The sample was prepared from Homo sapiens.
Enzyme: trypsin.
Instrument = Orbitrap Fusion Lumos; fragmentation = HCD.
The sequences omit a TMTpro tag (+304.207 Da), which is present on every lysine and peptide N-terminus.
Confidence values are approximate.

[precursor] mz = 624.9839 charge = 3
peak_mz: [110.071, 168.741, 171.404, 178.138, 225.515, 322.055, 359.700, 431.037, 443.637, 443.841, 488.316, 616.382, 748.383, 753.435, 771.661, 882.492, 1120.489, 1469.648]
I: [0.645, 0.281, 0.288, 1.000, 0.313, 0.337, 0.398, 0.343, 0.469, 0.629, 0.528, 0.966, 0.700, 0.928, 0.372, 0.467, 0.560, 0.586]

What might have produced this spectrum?
VDNDENEHQLSLR [near certain]

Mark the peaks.
110.07  imm H
488.32  y4
616.38  y5
748.38  b4
753.44  y6
882.49  y7
1120.49  b7
1469.65  y12

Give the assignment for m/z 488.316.
m/z 488.316 represents y4, namely the last 4 residues (LSLR), charge 1+.

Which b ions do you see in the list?
b4 and b7.